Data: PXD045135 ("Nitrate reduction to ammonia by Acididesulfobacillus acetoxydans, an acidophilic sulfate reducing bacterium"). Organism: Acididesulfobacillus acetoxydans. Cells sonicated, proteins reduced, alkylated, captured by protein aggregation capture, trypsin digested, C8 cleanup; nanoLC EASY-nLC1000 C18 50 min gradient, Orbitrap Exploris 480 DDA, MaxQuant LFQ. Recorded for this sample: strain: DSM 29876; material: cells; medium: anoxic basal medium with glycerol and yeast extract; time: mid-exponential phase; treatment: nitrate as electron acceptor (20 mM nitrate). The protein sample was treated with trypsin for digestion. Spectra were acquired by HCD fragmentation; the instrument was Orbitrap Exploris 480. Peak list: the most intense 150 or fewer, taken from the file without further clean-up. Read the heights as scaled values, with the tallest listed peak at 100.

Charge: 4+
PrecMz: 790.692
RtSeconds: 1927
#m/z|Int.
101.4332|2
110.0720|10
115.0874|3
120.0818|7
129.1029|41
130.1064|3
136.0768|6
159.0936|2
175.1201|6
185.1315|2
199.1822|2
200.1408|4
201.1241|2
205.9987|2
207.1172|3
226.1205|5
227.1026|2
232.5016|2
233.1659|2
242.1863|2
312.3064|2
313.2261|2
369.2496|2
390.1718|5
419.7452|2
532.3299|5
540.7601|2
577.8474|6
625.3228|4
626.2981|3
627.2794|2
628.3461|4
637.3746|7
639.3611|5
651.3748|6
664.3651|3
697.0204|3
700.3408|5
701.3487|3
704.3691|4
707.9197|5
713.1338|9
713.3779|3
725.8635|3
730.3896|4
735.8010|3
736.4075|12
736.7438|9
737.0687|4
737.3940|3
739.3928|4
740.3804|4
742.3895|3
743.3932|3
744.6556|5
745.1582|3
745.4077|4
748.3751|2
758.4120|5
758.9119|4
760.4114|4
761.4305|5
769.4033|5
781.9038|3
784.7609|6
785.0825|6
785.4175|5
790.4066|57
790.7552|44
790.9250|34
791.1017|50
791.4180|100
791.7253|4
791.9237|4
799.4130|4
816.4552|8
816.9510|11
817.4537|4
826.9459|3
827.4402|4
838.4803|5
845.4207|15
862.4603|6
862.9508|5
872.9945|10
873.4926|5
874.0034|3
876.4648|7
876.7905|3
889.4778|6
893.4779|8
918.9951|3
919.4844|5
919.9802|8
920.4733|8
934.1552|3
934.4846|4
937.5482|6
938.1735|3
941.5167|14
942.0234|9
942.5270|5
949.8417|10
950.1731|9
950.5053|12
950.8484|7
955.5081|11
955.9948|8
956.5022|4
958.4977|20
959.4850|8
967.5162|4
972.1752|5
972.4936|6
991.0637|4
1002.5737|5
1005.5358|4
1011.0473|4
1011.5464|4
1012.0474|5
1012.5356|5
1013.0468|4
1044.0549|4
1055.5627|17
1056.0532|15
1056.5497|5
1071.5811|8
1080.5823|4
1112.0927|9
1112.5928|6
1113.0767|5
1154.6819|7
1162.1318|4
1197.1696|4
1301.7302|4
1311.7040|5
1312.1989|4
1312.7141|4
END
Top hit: LAKPQASAAVISLADAHAYAAHLQTQPLFR
Probability: 99%
Mods: none; Formula: C143H227N41O40; Theoretical neutral mass: 3158.6989 Da; Bonds covered: 19 of 29; Organism: Acididesulfobacillus acetoxydans; Precursor neutral mass: 3158.739 Da
Marked peaks: 110.0720 -> Imm-H, 120.0818 -> Imm-F, 136.0768 -> Imm-Y, 175.1201 -> y1, 185.1315 -> b2, 313.2261 -> b3, 419.7452 -> b9^2, 532.3299 -> y4, 744.6556 -> y28^4, 758.4120 -> y13^2, 758.9119 -> y13^2 isotope, 761.4305 -> y6, 826.9459 -> y14^2, 827.4402 -> y14^2 isotope, 838.4803 -> b9, 862.4603 -> y15^2, 889.4778 -> y7, 919.9802 -> y16^2, 937.5482 -> b10, 949.8417 -> y27^3, 950.1731 -> y27^3 isotope, 950.5053 -> y27^3 2nd isotope, 955.5081 -> y17^2, 1002.5737 -> y8, 1011.0473 -> b21^2, 1011.5464 -> b21^2 isotope, 1012.0474 -> y18^2, 1055.5627 -> y19^2, 1112.0927 -> y20^2, 1112.5928 -> y20^2 isotope, 1197.1696 -> y22^2, 1311.7040 -> y25^2, 1312.1989 -> y25^2 isotope
Likely also present: LKLVKEDSAGLFIIDNELAQR [z=3] - 242.1863 -> b2, 730.3896 -> y6, 845.4207 -> y7, 958.4977 -> y8, 1071.5811 -> y9, 1154.6819 -> b11